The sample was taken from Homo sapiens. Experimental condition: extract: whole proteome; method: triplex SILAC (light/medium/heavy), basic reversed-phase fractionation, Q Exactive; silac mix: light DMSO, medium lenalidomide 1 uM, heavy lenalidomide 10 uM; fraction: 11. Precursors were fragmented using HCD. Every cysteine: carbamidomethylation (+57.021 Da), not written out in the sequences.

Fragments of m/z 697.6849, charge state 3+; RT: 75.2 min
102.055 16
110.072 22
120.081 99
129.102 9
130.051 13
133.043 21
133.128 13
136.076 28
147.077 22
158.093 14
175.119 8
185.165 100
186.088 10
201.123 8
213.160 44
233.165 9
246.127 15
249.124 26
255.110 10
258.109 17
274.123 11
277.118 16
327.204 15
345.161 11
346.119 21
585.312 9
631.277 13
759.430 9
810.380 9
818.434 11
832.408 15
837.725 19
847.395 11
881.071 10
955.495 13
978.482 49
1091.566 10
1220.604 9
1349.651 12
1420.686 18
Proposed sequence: LVNACLAEELPHIHAFEQ
Certainty: 99%
Modified residues: only the fixed ones
Formula: C93H143N25O28S
Precursor error: +3.5 ppm
Explained intensity: 74%
Bonds covered: 8 of 17
Protein match: BolA-like protein 2 (BOLA2, Q9H3K6)
Measured neutral mass: 2090.033 Da
Stretches of unproven order: L1-V2, A4-L6, P11-E17
Fragment ions: 185.165 (a2), 120.081 (immonium F), 978.482 (y8), 213.160 (b2), 249.124 (internal FE-CO), 110.072 (immonium H), 147.077 (y1), 346.119 (internal NAC), 133.043 (immonium C(cam)), 1420.686 (y12), 258.109 (y2-H2O), 102.055 (immonium E), 277.118 (internal FE), 246.127 (internal CL-CO), 327.204 (b3), 158.093 (internal NA-CO), 130.051 (y1-NH3), 1349.651 (y11), 345.161 (internal ACL), 274.123 (internal CL), 186.088 (internal NA), 1091.566 (y9), 1220.604 (y10)